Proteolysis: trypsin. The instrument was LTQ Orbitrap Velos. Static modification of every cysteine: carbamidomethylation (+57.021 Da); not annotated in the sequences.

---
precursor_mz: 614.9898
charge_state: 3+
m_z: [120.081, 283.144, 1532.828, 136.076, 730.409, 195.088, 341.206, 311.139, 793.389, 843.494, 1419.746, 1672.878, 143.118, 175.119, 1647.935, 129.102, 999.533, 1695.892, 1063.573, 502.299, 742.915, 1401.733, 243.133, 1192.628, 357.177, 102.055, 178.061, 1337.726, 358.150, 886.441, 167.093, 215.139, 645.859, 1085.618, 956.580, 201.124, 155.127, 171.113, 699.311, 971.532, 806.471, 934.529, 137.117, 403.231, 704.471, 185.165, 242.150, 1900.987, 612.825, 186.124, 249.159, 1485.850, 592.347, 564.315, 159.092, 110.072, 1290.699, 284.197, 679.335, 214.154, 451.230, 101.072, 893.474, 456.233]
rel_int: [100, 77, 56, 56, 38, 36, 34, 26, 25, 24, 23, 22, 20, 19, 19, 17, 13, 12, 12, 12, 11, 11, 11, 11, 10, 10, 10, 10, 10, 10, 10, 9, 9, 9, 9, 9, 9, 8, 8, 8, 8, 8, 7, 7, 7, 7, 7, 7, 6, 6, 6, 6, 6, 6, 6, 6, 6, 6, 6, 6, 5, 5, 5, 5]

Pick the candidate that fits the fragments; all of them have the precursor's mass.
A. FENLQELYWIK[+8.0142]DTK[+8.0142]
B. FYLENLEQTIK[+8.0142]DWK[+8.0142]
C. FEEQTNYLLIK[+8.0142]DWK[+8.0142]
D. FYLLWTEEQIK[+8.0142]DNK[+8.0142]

Select B (FYLENLEQTIK[+8.0142]DWK[+8.0142]). Matching b and y ions: 3 for A, 13 for B, 5 for C and 5 for D.

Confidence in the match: very high, 99%
Interpreted peaks: y1 at 155.127, y2 at 341.206, y3 at 456.233, y4 at 592.347, y6 at 806.471, y7 at 934.529, y8 at 1063.573, y10 at 1290.699, y10²⁺ at 645.859, y11 at 1419.746, y12 at 1532.828, y13 at 1695.892, b2 at 311.139, y1-H2O at 137.117, y11-H2O at 1401.733, a2 at 283.144, internal-TI at 215.139, internal-LE at 243.133, internal-LEN at 357.177, Imm-Q at 101.072, Imm-E at 102.055, Imm-F at 120.081, Imm-Y at 136.076, Imm-W at 159.092